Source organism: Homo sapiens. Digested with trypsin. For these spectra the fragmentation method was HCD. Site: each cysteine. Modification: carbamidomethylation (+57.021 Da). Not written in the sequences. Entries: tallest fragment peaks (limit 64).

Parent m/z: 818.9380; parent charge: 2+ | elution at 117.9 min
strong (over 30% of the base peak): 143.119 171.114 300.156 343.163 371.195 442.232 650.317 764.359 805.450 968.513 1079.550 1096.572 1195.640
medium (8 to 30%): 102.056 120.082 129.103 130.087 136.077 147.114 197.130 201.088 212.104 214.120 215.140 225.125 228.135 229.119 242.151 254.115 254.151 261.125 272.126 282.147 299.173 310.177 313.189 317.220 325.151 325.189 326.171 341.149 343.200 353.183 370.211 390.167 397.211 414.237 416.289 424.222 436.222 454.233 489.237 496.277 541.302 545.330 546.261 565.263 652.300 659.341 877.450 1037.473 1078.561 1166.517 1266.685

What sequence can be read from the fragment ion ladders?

The precursor m/z of 818.9380 at charge 2+ translates to a neutral mass of 1635.861 Da.

From a start of water plus a proton (19.018), the y ions read from the C-terminal end:
y1 147.114: +128.096 = K
y3 317.220: +170.106 = perhaps A + V, or G + L/I (order unknown)
y4 416.289: +99.069 = V
y5 545.330: +129.041 = E
y7 805.450: +260.120 = perhaps L/I + M(+15.99), or P + Y (order unknown)
y8 968.513: +163.063 = Y
y9 1096.572: +128.059 = Q
y10 1195.640: +99.068 = V
y11 1266.685: +71.045 = A
What remains between the final y ion and the whole peptide (MH+)? 370.18 = an unresolved gap

Starting from a proton (1.007), the b series reads from the N-terminus:
b2 171.114: +170.107 = perhaps A + V, or G + L/I (order unknown)
b3 300.156: +129.042 = a gap consistent with E
b4 371.195: +71.039 = A
b5 442.232: +71.037 = A
b6 541.302: +99.070 = V

Result: [170.107 Da][129.042 Da]AAVQY[260.120 Da]EV[170.106 Da]K, incomplete where a mass is shown.

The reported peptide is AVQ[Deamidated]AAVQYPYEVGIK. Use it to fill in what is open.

AV weighs 170.106, for the gap of 170.107.
Q[Deamidated] weighs 129.043, for the gap of 129.042.
PY weighs 260.116, for the gap of 260.120.
GI weighs 170.106, for the gap of 170.106.
Peptide mass: 1635.851 Da (calculated).

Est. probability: 0.99
Matched peaks: {"y7": 805.450, "b2": 171.114, "y8": 968.513, "b5": 442.232, "a2": 143.119, "b3": 300.156, "b4": 371.195, "y9-NH3": 1079.550, "y10": 1195.640, "y9": 1096.572, "y3": 317.220, "y4": 416.289, "internal-Q[Deamidated]AA": 272.126, "b4-H2O": 353.183, "y1": 147.114, "a5": 414.237, "internal-PYE": 390.167, "b6": 541.302, "internal-AAV": 242.151, "y11": 1266.685, "imm(Y)": 136.077, "internal-AVQ": 299.173, "internal-Q[Deamidated]A": 201.088, "y1-H2O": 129.103, "y1-NH3": 130.087, "internal-VQ": 228.135, "y5": 545.330, "b3-H2O": 282.147, "internal-PYEVG": 546.261, "internal-PYEVGI": 659.341, "internal-PYEV": 489.237, "b5-H2O": 424.222, "internal-VQ[Deamidated]": 229.119, "y9-H2O": 1078.561, "internal-AAVQ": 370.211, "internal-YP": 261.125, "a4": 343.200, "imm(E)": 102.056}